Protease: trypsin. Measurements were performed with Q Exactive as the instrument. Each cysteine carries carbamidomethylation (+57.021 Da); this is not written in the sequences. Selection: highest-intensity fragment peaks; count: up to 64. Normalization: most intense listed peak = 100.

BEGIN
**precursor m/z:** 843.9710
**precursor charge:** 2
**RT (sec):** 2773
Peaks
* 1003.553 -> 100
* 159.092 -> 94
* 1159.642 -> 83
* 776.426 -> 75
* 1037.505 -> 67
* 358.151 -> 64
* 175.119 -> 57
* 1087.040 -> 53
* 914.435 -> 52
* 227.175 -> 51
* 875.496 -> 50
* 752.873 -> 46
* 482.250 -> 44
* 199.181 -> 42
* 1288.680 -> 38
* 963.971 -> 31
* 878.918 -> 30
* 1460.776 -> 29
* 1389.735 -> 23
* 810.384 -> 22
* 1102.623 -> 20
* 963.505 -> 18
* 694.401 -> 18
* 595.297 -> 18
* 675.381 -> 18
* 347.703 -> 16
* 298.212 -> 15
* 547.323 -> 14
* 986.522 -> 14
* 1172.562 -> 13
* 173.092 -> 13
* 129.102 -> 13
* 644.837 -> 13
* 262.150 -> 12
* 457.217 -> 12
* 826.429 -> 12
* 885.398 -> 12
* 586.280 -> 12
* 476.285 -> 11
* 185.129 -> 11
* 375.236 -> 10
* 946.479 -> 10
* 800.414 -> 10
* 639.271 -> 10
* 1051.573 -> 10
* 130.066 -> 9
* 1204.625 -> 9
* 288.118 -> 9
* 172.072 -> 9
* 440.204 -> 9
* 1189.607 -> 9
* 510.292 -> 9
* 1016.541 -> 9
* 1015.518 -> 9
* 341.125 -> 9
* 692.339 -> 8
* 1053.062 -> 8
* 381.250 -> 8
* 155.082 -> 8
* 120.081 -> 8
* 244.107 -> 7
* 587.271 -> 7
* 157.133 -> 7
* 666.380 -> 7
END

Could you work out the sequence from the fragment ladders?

Precursor m/z 843.9710, charge 2+, neutral mass 1685.927 Da.

y ladder (C-terminus first), start = water + proton (19.018):
y1 175.119: +156.101 = R
y2 262.150: +87.031 = S
y3 375.236: +113.086 = L/I
y4 476.285: +101.049 = T
y5 547.323: +71.038 = A
y6 675.381: +128.058 = Q
y7 776.426: +101.045 = T
y8 875.496: +99.070 = V
y9 1003.553: +128.057 = Q
y10 1102.623: +99.070 = V
y11 1159.642: +57.019 = G
y12 1288.680: +129.038 = E
y13 1389.735: +101.055 = T
y14 1460.776: +71.041 = A
The whole peptide (MH+) lies 226.16 above the last y ion, matching possibly L/I + L/I

b series read N-terminus first; origin at a proton (1.007):
b2 227.175: +226.168 = possibly L/I + L/I
b3 298.212: +71.037 = A

Putting the steps together: [gap 226.168]ATEGVQVTQATLSR. This is not a full sequence. Mass does not tell L from I, so L stands for either.

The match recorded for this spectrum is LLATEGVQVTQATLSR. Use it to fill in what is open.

LL weighs 226.168, for the gap of 226.168.
Whole peptide: calculated 1685.931 Da, measured 1685.927.

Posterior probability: 99%
Fragment assignments: y1 (175.119), y2 (262.150), y3 (375.236), y4 (476.285), y5 (547.323), y6 (675.381), y7 (776.426), y8 (875.496), y9 (1003.553), y10 (1102.623), y11 (1159.642), y12 (1288.680), y13 (1389.735), y14 (1460.776), b2 (227.175), b3 (298.212), y9-NH3 (986.522), b4-H2O (381.250), b5-H2O (510.292), b7-H2O (666.380), a2 (199.181), int(AT-H2O) (155.082), int(LA-CO) (157.133), int(AT) (173.092), int(LA) (185.129), int(TEG) (288.118)
Likely co-fragmented peptide: NGWVFVAHDSEVPEPGDYVTRR, 3+, precursor 844.07. Ions: b2 (172.072), b3 (358.151), b4 (457.217), y5 (694.401), y8 (963.505)